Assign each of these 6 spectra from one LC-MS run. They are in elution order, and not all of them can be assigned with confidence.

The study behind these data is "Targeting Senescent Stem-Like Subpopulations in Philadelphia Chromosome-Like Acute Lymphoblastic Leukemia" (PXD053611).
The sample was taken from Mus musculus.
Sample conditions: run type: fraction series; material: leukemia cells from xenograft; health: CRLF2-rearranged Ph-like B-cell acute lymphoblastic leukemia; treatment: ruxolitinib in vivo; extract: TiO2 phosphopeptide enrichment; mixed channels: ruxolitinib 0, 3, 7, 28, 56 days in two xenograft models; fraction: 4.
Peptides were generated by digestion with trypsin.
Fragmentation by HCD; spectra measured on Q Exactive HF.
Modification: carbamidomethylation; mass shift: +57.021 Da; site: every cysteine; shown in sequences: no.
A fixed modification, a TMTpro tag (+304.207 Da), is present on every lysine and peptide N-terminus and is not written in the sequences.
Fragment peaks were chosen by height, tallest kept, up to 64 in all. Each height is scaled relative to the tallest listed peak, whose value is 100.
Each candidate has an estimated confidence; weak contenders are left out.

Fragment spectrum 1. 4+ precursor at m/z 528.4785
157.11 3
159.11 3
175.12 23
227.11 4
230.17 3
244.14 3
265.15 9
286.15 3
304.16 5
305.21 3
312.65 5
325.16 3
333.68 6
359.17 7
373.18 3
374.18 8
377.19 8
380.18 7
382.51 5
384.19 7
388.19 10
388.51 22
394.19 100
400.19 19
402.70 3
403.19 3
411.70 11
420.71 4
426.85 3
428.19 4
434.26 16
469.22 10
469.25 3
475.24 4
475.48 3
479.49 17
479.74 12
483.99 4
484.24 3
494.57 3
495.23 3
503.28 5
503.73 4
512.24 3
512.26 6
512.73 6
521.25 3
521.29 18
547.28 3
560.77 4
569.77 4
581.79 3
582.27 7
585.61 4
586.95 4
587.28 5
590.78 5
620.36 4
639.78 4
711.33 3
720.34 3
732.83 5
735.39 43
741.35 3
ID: ESVDSRDS(+79.97)SHS(+79.97)RER (low); alternatively ESVDS(+79.97)RDSSHS(+79.97)RER (very low); alternatively ESVDSRDSS(+79.97)HS(+79.97)RER (very low)
The fragments leave the site open.
Marked peaks (best match): 175.12 -> y1, 304.16 -> y2, 434.26 -> b1, 521.29 -> b2, 620.36 -> b3, 735.39 -> b4, 547.28 -> b7^2+, 157.11 -> y1-H2O, 286.15 -> y2-H2O, 265.15 -> y4-H3PO4^2+, 333.68 -> y5-H3PO4^2+, 377.19 -> y6-H3PO4^2+, 503.28 -> b2-H2O, 581.79 -> b8-H3PO4^2+, 359.17 -> int DSR, 305.21 -> whole tag

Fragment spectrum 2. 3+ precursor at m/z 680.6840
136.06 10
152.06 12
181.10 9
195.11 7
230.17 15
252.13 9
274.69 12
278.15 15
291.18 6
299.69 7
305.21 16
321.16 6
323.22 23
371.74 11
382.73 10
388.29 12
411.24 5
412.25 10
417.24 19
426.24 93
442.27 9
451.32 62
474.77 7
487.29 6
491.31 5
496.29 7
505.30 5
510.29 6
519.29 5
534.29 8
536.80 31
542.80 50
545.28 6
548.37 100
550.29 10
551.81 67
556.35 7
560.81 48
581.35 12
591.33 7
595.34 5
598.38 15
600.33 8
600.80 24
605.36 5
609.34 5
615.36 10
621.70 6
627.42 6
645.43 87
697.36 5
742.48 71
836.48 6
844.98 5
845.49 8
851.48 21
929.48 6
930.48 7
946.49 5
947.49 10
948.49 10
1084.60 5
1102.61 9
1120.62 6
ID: HRPS(+79.97)SPAT(+79.97)PPPK (low); alternatively HRPSS(+79.97)PAT(+79.97)PPPK (low)
The fragments leave the site open.
Marked peaks (best match): 451.32 -> y1, 548.37 -> y2, 274.69 -> y2^2+, 645.43 -> y3, 323.22 -> y3^2+, 742.48 -> y4, 371.74 -> y4^2+, 442.27 -> b1, 598.38 -> b2, 299.69 -> b2^2+, 627.42 -> y3-H2O, 581.35 -> b2-NH3, 291.18 -> b2-NH3^2+, 382.73 -> b4-H3PO4^2+, 851.48 -> b5-H3PO4, 426.24 -> b5-H3PO4^2+, 474.77 -> b6-H3PO4^2+, 510.29 -> b7-H3PO4^2+, 600.80 -> b8-H3PO4^2+, 195.11 -> int PP, 305.21 -> whole tag

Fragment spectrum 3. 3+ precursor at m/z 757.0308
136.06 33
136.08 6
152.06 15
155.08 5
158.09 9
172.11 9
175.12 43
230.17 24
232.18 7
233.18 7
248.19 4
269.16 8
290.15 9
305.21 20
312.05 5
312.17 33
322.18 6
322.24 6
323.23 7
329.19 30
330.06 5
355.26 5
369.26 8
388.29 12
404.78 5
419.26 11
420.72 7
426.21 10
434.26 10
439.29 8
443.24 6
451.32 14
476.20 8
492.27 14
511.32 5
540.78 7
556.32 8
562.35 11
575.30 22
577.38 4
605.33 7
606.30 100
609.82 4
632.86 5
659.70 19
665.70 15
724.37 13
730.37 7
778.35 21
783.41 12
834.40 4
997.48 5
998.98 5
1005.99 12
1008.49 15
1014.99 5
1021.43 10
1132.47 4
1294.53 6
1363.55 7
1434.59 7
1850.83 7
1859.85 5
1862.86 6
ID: KAS(+79.97)GSENEGDYNPGR (high)
Stretches of unproven order: G4-E6, N7-E8, G9-D10, P13-G14
Marked peaks: 175.12 -> y1, 329.19 -> y3, 443.24 -> y4, 606.30 -> y5, 778.35 -> y7, 1021.43 -> y9, 1294.53 -> y12, 369.26 -> b1^2+, 404.78 -> b2^2+, 158.09 -> y1-NH3, 312.17 -> y3-NH3, 426.21 -> y4-NH3, 1132.47 -> y10-H2O, 1363.55 -> y13-H3PO4, 1434.59 -> y14-H3PO4, 439.29 -> b3-H3PO4^2+, 511.32 -> b5-H3PO4^2+, 632.86 -> b7-H3PO4^2+, 783.41 -> b10-H3PO4^2+, 724.37 -> precursor-H3PO4^3+, 155.08 -> int PG, 136.08 -> immonium Y, 305.21 -> whole tag

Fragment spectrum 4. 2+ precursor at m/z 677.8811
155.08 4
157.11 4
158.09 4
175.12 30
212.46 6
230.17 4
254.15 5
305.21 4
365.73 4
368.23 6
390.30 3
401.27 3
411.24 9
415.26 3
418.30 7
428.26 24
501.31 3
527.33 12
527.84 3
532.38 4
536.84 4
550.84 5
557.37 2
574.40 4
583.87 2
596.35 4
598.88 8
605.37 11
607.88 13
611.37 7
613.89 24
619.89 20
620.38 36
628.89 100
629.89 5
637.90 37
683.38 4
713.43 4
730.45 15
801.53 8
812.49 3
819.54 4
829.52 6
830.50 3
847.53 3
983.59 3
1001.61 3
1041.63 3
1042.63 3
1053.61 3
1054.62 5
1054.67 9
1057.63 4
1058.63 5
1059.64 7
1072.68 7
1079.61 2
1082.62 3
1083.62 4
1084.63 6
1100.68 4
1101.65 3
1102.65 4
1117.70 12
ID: LRSS(+79.97)VPGVR (fairly high)
Stretches of unproven order: S3-S4, P6-V8
Marked peaks: 175.12 -> y1, 428.26 -> y4, 527.33 -> y5, 418.30 -> b1, 574.40 -> b2, 157.11 -> y1-H2O, 158.09 -> y1-NH3, 411.24 -> y4-NH3, 596.35 -> y6-H3PO4, 683.38 -> y7-H3PO4, 557.37 -> b2-NH3, 730.45 -> b4-H3PO4, 365.73 -> b4-H3PO4^2+, 829.52 -> b5-H3PO4, 415.26 -> b5-H3PO4^2+, 983.59 -> b7-H3PO4, 390.30 -> a1, 628.89 -> precursor-H3PO4^2+, 155.08 -> int PG, 254.15 -> int VPG, 305.21 -> whole tag

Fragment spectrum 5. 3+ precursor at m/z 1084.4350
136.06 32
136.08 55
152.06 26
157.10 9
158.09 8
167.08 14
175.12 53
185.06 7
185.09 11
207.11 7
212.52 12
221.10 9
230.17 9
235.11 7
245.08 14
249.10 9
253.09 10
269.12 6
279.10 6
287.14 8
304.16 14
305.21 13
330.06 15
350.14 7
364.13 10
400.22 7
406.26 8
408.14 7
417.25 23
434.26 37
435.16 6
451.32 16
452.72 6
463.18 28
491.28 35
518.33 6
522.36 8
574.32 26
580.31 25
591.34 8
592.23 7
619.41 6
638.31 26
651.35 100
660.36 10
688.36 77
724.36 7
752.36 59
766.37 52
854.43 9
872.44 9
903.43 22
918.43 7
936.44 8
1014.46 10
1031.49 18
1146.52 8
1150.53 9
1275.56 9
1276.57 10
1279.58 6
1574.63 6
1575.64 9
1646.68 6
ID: EGINPGY(+79.97)DDYADS(+79.97)DEDQHDAYLER (low); alternatively EGINPGY(+79.97)DDY(+79.97)ADSDEDQHDAYLER (low); alternatively EGINPGYDDY(+79.97)ADS(+79.97)DEDQHDAYLER (very low)
The fragments leave the site open.
Marked peaks (best match): 175.12 -> y1, 304.16 -> y2, 417.25 -> y3, 580.31 -> y4, 651.35 -> y5, 766.37 -> y6, 903.43 -> y7, 1031.49 -> y8, 1146.52 -> y9, 1275.56 -> y10, 434.26 -> b1, 491.28 -> b2, 158.09 -> y1-NH3, 287.14 -> y2-NH3, 400.22 -> y3-NH3, 1014.46 -> y8-NH3, 1574.63 -> y13-H3PO4, 406.26 -> a1, 207.11 -> int YA-CO, 235.11 -> int YA, 245.08 -> int DE, 253.09 -> int HD, 269.12 -> int NPG, 279.10 -> int DY, 350.14 -> int DYA, 136.08 -> immonium Y, 305.21 -> whole tag, 1276.57 -> y10 M+1, 1575.64 -> y13-H3PO4 M+1

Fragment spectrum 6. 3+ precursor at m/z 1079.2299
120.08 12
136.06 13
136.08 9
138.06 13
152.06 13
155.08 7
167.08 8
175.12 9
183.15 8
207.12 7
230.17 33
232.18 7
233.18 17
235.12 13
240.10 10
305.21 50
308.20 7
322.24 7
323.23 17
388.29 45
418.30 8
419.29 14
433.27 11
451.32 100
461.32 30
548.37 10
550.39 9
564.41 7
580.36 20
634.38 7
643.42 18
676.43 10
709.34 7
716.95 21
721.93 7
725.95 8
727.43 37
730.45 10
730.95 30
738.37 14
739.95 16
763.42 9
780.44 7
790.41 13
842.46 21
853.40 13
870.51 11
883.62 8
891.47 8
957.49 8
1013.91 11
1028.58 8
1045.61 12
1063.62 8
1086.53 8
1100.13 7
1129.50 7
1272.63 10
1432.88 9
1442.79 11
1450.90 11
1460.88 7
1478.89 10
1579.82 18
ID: RLS(+79.97)SAS(+79.97)TGKPPLSVEDDFEK (very low); alternatively RLS(+79.97)SAST(+79.97)GKPPLSVEDDFEK (very low); alternatively RLSS(+79.97)AS(+79.97)TGKPPLSVEDDFEK (very low); alternatively RLSSAS(+79.97)T(+79.97)GKPPLSVEDDFEK (very low)
The fragments leave the site open.
Marked peaks (best match): 451.32 -> y1, 580.36 -> y2, 727.43 -> y3, 842.46 -> y4, 957.49 -> y5, 1086.53 -> y6, 1272.63 -> y8, 1579.82 -> y11, 790.41 -> y11^2+, 461.32 -> b1, 643.42 -> b3-H3PO4, 730.45 -> b4-H3PO4, 308.20 -> int PPL, 120.08 -> immonium F, 305.21 -> whole tag